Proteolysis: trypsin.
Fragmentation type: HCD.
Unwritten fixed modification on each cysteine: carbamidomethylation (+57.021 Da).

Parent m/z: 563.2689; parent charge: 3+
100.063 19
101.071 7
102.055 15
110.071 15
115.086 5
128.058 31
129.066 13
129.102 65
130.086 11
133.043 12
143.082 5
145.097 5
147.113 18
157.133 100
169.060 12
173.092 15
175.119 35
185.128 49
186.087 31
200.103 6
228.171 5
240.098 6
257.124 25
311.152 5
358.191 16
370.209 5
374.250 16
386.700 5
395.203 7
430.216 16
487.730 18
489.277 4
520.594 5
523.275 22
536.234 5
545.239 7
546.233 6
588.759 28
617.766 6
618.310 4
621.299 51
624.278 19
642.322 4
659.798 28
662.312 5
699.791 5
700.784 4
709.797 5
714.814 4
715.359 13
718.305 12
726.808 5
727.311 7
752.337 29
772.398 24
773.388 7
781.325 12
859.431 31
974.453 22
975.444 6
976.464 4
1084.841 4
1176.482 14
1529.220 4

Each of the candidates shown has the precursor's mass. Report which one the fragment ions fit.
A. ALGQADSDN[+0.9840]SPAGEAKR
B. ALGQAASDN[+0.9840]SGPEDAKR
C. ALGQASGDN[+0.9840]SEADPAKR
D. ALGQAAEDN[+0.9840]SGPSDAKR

Option B. Per candidate, the matched b and y ions number 7 for A, 17 for B, 7 for C and 9 for D.

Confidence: 0.99
What each peak is: 101.07 immonium Q; 102.06 immonium E; 115.09 AA-28 internal; 143.08 AA internal; 157.13 a2; 175.12 y1; 185.13 b2; 186.09 GQ internal; 200.10 QA internal; 257.12 GQA internal; 358.19 y6(2+); 370.21 b4; 374.25 y3; 386.70 y7(2+); 430.22 y8(2+); 487.73 y9(2+); 489.28 y4; 536.23 y10-18(2+); 545.24 y10(2+); 588.76 y11(2+); 624.28 y12(2+); 659.80 y13(2+); 714.81 y14-18(2+); 752.34 y15(2+); 772.40 y7; 859.43 y8; 974.45 y9